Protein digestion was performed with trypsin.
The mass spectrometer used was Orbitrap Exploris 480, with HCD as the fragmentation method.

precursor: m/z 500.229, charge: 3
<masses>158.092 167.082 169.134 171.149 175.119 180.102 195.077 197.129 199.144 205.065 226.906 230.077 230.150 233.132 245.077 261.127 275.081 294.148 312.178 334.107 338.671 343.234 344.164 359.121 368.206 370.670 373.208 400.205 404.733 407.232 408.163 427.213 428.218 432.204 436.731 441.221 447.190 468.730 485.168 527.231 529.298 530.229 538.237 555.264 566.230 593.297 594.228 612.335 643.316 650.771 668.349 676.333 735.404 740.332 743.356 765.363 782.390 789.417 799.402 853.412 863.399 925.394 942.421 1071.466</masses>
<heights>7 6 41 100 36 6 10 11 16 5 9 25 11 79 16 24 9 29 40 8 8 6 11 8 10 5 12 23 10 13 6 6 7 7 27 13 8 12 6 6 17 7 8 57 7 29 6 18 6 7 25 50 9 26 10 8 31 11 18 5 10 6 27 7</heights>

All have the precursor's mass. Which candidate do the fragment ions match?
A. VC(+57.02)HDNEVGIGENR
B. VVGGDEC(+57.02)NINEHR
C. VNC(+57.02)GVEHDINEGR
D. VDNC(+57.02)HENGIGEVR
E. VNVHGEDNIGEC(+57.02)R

Which one? B, VVGGDEC(+57.02)NINEHR. Number of matched b and y ions: 1 for A, 11 for B, 2 for C, 1 for D and 1 for E.

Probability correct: 0.99
Peaks accounted for: {"y1-NH3": 158.092, "a2": 171.149, "y1": 175.119, "b2": 199.144, "internal GGD": 230.077, "y2": 312.178, "internal GGDE": 359.121, "b5": 428.218, "y3": 441.221, "y8-H2O++": 527.231, "y4-NH3": 538.237, "y4": 555.264, "y11++": 650.771, "y5": 668.349, "y6-NH3": 765.363, "y6": 782.390, "y7-NH3": 925.394, "y7": 942.421, "y8": 1071.466}